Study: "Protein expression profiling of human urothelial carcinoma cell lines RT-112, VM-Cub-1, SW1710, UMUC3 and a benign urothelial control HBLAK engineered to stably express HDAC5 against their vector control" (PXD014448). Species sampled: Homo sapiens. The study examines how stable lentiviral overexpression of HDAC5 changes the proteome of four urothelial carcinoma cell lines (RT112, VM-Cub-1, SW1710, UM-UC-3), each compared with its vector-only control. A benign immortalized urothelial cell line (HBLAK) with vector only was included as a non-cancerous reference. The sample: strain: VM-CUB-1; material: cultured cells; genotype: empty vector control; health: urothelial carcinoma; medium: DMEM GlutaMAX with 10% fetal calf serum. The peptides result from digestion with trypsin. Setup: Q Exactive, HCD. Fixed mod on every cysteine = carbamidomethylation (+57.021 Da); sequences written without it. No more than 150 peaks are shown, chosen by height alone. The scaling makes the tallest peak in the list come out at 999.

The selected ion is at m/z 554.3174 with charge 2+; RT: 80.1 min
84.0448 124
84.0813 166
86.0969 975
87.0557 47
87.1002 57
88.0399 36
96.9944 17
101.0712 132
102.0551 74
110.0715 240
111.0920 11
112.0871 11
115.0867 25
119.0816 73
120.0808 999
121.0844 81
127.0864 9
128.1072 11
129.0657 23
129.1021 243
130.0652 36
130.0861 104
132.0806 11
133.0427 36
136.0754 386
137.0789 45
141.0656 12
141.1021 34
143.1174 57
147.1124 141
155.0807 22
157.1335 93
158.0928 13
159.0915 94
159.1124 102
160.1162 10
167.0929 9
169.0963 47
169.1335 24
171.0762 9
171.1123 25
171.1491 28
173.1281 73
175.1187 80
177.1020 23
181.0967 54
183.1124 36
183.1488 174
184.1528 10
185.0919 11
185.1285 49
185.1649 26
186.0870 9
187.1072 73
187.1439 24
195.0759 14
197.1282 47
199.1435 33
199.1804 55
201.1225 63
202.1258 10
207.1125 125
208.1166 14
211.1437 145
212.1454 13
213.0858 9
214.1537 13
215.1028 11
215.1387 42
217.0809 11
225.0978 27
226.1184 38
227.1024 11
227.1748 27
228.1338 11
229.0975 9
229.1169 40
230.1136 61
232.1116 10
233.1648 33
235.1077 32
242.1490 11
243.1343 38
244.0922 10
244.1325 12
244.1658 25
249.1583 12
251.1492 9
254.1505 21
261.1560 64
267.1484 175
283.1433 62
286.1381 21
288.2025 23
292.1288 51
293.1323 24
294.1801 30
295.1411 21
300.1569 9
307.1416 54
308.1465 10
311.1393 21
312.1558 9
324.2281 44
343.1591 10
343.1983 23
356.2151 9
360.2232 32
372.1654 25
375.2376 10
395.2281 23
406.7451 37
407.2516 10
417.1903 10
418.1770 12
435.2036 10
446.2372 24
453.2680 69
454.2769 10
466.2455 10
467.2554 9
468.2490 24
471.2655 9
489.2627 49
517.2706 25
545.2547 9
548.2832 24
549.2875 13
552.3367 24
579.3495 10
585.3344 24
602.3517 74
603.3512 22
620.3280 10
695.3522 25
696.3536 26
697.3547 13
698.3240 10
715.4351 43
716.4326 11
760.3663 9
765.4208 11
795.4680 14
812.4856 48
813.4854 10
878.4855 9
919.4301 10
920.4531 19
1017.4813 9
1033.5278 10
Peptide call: FFPLIEVNK at M+1, 90%; or TQLWALTFK, 5%
Different peptides fit this precursor.
Formula: C55H83N11O13 | Explained intensity: 48% | Cleavages seen: 7 of 8
Fragment ions, taking the likeliest candidate:
84.0448,imm. E-H2O
84.0813,imm. K-NH3
86.0969,imm. L/I
87.0557,imm. N
87.1002,imm. L/I 13C
102.0551,imm. E
120.0808,imm. F
121.0844,imm. F 13C
129.1021,y_1-H2O+
130.0861,y_1-NH3+
147.1124,y_1+
244.1325,y_2-NH3+
261.1560,y_2+
267.1484,a_2+
295.1411,b_2+
324.2281,internal-PLI
343.1591,internal-EVN
343.1983,y_3-NH3+
356.2151,internal-LIE
360.2232,y_3+
406.7451,y_7++
453.2680,internal-PLIE
489.2627,y_4+
552.3367,internal-PLIEV
585.3344,y_5-NH3+
602.3517,y_5+
603.3512,y_5+ 13C
715.4351,y_6+
716.4326,y_6+ 13C
795.4680,y_7-NH3+
812.4856,y_7+
813.4854,y_7+ 13C